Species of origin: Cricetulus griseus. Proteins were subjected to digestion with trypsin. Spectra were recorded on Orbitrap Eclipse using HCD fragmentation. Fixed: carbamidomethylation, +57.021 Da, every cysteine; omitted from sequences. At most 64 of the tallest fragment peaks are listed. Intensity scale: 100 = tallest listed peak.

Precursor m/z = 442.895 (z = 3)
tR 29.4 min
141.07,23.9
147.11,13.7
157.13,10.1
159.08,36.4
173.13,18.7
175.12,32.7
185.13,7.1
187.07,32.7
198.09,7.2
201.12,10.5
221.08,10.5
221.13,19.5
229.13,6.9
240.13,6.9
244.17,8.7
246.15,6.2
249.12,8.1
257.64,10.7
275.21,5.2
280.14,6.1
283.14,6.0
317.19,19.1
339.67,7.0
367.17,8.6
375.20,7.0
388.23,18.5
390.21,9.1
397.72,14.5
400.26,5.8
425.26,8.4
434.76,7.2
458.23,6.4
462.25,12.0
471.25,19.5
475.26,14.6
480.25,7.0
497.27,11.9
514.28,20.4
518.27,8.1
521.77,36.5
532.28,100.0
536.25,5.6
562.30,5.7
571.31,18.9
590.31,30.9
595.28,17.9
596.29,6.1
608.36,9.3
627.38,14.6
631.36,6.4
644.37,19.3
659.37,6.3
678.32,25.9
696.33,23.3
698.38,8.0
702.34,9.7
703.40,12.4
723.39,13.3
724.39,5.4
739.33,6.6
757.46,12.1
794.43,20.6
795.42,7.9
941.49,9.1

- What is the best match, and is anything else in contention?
  1. AAHSIDTVGSAAAR: near certain, 99%

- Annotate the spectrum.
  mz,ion
175.12,y1
229.13,y2-NH3
246.15,y2
257.64,y6-H2O^2
280.14,b3
317.19,y3
339.67,b7-H2O^2
367.17,b4
388.23,y4
458.23,y5-NH3
462.25,b5-H2O
475.26,y5
480.25,b5
514.28,y6-H2O
532.28,y6
595.28,b6
631.36,y7
678.32,b7-H2O
696.33,b7

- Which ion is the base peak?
  That's y6 at m/z 532.28, in other words the last 6 residues (GSAAAR), charge 1+.

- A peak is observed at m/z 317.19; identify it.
  m/z 317.19 corresponds to y3, i.e. the last 3 residues (AAR), charge 1+.